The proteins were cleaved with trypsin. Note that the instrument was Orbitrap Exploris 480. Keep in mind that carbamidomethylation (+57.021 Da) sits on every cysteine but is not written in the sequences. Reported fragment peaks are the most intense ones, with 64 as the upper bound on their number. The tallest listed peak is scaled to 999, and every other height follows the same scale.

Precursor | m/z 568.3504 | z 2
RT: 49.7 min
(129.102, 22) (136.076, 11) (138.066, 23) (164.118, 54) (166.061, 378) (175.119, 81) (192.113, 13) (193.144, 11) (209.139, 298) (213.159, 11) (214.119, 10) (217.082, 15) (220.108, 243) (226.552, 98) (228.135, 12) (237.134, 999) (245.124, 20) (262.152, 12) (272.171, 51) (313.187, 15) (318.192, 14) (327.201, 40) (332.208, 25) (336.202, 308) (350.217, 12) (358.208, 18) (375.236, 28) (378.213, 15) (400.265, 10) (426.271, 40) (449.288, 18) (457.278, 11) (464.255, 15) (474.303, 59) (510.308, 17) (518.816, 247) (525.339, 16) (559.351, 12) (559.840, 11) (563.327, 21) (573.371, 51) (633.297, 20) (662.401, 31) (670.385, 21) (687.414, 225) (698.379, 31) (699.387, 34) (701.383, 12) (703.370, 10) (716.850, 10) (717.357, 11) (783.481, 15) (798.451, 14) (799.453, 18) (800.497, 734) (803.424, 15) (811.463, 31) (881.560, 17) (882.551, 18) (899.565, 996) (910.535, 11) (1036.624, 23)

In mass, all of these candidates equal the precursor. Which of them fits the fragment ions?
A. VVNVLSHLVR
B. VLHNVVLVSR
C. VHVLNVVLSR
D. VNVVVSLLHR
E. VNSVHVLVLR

VHVLNVVLSR (C).

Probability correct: 0.99
Peak assignments: y1 (175.119) | y2 (262.152) | y3 (375.236) | y4 (474.303) | y5 (573.371) | y6 (687.414) | y7 (800.497) | y8 (899.565) | y9 (1036.624) | y9++ (518.816) | b2 (237.134) | b3 (336.202) | b4 (449.288) | b5 (563.327) | b6 (662.401) | y2-NH3 (245.124) | y3-NH3 (358.208) | y4-NH3 (457.278) | y6-NH3 (670.385) | y8-H2O (881.560) | y9-NH3++ (510.308) | b3-H2O (318.192) | a2 (209.139) | prec-NH3++ (559.840) | int VL (213.159) | int NV (214.119) | int LN (228.135) | int NVV (313.187) | int VLN (327.201) | int HVL (350.217) | int VLNV (426.271)